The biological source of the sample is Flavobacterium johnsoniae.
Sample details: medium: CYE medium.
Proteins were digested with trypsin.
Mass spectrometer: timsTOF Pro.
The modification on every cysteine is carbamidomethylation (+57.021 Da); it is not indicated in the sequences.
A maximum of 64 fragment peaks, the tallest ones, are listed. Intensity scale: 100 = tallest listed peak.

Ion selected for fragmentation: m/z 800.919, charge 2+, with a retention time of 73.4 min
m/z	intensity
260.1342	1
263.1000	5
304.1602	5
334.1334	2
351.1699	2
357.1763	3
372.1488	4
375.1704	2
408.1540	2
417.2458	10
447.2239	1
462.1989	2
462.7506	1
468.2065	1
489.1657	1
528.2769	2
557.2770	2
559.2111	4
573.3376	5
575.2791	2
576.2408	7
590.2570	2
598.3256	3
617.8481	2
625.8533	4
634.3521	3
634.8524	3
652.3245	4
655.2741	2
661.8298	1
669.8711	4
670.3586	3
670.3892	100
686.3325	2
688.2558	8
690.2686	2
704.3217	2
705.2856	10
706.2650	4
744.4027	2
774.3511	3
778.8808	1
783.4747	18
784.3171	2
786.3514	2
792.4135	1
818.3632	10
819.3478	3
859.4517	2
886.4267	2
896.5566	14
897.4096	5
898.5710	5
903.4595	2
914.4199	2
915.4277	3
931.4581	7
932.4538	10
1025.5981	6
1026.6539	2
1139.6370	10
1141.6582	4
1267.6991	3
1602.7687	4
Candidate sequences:
1. DFAQNELLPGVIER, 99%
Mods: none
Chemical formula: C71H113N19O23
Calculated mass: 1599.8257 Da
Explained intensity: 72%
Cleavages seen: 10 of 13
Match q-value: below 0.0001
Labelled peaks:
260.1342	1	none
263.1000	5	b2+
304.1602	5	y2+
334.1334	2	b3+
351.1699	2	none
357.1763	3	internal NEL
372.1488	4	internal QNE
375.1704	2	none
408.1540	2	none
417.2458	10	y3+
447.2239	1	none
462.1989	2	b4+
462.7506	1	none
468.2065	1	none
489.1657	1	none
528.2769	2	none
557.2770	2	none
559.2111	4	b5-NH3+
573.3376	5	y5+
575.2791	2	none
576.2408	7	b5+
590.2570	2	none
598.3256	3	none
617.8481	2	none
625.8533	4	none
634.3521	3	y11++
634.8524	3	y11++ isotope
652.3245	4	none
655.2741	2	none
661.8298	1	none
669.8711	4	y12++
670.3586	3	none
670.3892	100	y6+
686.3325	2	none
688.2558	8	b6-NH3+
690.2686	2	none
704.3217	2	none
705.2856	10	b6+
706.2650	4	none
744.4027	2	none
774.3511	3	none
778.8808	1	none
783.4747	18	y7+
784.3171	2	none
786.3514	2	none
792.4135	1	parent-NH3++
818.3632	10	b7+
819.3478	3	none
859.4517	2	none
886.4267	2	none
896.5566	14	y8+
897.4096	5	none
898.5710	5	none
903.4595	2	a8+
914.4199	2	b8-NH3+
915.4277	3	none
931.4581	7	b8+
932.4538	10	none
1025.5981	6	y9+
1026.6539	2	none
1139.6370	10	y10+
1141.6582	4	none
1267.6991	3	y11+
1602.7687	4	none